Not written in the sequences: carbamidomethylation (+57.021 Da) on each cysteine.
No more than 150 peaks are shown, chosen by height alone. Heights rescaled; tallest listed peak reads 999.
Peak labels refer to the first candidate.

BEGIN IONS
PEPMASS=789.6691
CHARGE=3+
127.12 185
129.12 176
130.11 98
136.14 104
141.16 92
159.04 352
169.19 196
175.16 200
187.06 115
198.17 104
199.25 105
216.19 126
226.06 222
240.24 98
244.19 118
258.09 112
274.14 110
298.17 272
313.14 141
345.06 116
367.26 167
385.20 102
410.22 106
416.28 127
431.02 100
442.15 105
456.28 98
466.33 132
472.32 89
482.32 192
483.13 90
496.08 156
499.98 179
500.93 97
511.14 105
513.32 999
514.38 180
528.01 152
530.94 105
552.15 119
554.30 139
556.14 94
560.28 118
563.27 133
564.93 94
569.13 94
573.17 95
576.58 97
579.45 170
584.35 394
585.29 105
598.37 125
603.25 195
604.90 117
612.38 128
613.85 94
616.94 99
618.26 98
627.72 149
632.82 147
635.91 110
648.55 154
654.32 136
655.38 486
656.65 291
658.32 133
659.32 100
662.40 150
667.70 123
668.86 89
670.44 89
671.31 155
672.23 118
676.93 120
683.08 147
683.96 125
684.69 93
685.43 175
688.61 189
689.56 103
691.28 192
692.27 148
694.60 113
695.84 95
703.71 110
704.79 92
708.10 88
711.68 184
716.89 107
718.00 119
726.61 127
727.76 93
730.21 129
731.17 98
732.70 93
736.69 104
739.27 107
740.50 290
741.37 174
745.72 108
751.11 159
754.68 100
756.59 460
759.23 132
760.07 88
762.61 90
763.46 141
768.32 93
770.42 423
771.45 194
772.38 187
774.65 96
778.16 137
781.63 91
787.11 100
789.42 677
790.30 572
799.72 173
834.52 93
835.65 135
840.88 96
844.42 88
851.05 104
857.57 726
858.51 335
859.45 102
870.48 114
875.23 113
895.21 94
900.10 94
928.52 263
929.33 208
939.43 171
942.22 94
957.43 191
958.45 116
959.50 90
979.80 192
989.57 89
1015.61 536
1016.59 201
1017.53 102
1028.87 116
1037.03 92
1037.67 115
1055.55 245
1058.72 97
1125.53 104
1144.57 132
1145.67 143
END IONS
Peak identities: 175.16 y1 | 416.28 y3 | 513.32 y4 | 584.35 y5 | 655.38 y6 | 770.42 y7 | 857.57 y8 | 928.52 y9 | 1015.61 y10 | 1144.57 y11 | 187.06 b2 | 274.14 b3 | 612.38 b11²⁺ | 676.93 b12²⁺ | 385.20 b4-H2O | 552.15 b5-H2O | 957.43 b9-H3PO4 | 1125.53 b11-H3PO4 | 159.04 a2 | 514.38 y4 iso1 | 585.29 y5 iso1 | 771.45 y7 iso1 | 858.51 y8 iso1 | 958.45 b9-H3PO4 iso1 | 1016.59 y10 iso1
What it could be: {"SVSES[Phospho]HTSCPAESASDAAPLQR": 0.50, "SVS[Phospho]ESHTSCPAESASDAAPLQR": 0.15, "SVSESHTS[Phospho]CPAESASDAAPLQR": 0.10, "SVSESHT[Phospho]SCPAESASDAAPLQR": 0.10}
Localization is not certain.
Organism: Homo sapiens

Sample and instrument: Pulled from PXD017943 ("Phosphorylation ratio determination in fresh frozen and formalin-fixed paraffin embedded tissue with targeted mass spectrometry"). The sample was obtained from Homo sapiens. Instrument: Orbitrap Fusion Lumos. Fragment tolerance: 0.5 m/z.